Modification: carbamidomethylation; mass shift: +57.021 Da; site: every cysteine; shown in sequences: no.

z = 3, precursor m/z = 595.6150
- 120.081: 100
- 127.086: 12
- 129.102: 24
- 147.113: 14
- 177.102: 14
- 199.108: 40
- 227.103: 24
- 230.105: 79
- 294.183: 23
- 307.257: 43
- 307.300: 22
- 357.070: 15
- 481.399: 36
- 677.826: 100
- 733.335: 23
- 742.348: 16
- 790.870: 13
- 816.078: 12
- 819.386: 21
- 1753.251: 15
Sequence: FGPEPEFSREEWFK
Reliability: 90%
Monoisotopic mass: 1783.8206 Da | Mass error: +1.4 ppm | Share of listed intensity explained: 64% | Cleavages seen: 6 of 13 | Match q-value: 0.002 | Precursor neutral mass: 1783.823 Da | Residues whose order the peaks leave open: P5-W12
Ions assigned: 120.08 Imm-F | 129.10 y1-H2O | 147.11 y1 | 177.10 a2 | 199.11 int. PE-CO | 227.10 int. PE | 294.18 y2 | 677.83 y10^2+ | 733.34 y11-H2O^2+ | 742.35 y11^2+ | 790.87 y12^2+ | 819.39 y13^2+

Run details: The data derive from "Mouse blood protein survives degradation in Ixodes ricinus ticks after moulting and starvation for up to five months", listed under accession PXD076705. Taxonomy: Ixodes ricinus. Sample conditions: material: whole tick protein extract (pooled ticks). Proteolytic enzyme: trypsin. Run on Q Exactive HF, fragmented with HCD.